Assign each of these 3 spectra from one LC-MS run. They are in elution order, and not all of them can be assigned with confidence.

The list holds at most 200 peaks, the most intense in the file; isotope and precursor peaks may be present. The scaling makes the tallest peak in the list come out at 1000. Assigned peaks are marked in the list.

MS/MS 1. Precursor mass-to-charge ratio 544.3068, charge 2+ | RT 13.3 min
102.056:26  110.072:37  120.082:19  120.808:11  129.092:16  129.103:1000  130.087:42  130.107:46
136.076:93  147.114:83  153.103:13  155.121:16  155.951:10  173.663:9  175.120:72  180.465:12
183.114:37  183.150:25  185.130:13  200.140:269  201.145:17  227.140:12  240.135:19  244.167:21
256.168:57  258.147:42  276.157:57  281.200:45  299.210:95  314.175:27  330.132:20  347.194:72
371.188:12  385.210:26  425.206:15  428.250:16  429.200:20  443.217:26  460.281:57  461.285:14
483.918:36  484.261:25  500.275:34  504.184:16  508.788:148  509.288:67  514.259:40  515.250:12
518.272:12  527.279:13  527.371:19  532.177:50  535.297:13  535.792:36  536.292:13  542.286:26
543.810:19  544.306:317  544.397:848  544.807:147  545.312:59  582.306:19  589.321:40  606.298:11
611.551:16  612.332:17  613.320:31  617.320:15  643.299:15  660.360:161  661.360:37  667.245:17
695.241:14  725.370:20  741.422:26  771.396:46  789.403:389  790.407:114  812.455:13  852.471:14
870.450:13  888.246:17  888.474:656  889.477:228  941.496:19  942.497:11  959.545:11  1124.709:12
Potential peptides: unknown

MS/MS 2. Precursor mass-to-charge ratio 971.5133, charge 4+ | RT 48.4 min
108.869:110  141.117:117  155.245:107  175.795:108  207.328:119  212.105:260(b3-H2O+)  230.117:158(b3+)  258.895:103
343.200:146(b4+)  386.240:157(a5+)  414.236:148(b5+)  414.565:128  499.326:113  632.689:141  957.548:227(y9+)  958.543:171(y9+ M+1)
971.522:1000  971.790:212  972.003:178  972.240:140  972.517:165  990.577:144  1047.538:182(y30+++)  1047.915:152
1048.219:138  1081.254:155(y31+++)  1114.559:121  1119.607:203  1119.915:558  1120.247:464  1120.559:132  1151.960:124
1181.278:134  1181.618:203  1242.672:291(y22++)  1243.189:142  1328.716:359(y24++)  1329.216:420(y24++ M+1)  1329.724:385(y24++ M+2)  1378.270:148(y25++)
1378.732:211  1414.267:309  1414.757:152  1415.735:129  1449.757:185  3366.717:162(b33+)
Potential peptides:
1) ASALALDTGDAAAVTAFFAEHFKGVDLHVLVNNAGITR (confidence 0.60)

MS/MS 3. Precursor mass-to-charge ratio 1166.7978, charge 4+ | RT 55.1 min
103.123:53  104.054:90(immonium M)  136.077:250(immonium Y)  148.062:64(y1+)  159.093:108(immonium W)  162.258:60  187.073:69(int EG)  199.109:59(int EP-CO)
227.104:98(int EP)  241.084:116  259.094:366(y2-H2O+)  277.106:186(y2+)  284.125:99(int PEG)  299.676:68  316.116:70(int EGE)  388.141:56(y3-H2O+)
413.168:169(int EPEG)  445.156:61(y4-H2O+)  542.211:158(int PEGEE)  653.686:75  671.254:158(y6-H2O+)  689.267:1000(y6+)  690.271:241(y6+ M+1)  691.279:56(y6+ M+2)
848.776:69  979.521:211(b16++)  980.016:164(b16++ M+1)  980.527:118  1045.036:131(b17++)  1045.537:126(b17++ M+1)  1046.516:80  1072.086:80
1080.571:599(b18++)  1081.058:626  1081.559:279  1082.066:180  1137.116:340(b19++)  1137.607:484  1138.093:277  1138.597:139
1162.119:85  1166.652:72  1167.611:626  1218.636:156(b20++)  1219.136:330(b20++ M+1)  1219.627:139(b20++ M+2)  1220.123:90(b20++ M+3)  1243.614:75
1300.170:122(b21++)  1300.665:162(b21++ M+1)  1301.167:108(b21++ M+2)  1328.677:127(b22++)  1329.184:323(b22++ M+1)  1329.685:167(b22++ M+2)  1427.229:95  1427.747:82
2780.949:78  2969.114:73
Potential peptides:
1) LAKYNQLLRIEEELEDMAIYYGPVMAGQWYEEEPEGEEE (confidence 0.90)
Share of listed intensity explained: 63% | Protein match: Enolase (eno, A0A4P6HMR9) | Order not shown by the fragments: L1-D16, P23-E33, P34-E37

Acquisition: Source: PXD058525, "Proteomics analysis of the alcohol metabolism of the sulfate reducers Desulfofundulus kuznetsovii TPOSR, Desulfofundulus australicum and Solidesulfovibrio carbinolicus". Sample conditions: material: cells; genotype: wild type; treatment: electron donor: ethanol; dose: 20 mM; medium: sulfate basal medium with cobalt and vitamin B12; time: mid-exponential phase. Digestion of the proteins employed trypsin. MS instrument: Orbitrap Exploris 480 | fragmentation: HCD.